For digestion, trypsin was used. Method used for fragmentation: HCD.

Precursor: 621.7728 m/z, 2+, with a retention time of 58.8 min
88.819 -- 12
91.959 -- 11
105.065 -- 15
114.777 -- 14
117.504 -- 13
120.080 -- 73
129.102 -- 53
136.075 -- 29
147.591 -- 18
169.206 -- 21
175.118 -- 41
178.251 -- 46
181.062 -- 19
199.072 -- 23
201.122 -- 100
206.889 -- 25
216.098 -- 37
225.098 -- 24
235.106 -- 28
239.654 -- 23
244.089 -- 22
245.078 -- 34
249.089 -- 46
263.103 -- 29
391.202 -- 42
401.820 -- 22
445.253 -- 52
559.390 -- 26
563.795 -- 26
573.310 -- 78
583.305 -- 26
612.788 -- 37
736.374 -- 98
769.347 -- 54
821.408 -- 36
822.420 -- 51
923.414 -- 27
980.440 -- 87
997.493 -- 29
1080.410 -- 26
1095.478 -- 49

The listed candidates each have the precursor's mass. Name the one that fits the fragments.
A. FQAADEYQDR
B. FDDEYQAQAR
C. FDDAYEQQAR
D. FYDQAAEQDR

Candidate B. Counting the matched b and y ions gives 2 for A, 7 for B, 4 for C and 2 for D.

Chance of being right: 99%
Fragment assignments: immonium F at 120.080; immonium Y at 136.075; y1 at 175.118; a2 at 235.106; b2 at 263.103; y4 at 445.253; y5 at 573.310; y6 at 736.374; y8 at 980.440; y9 at 1095.478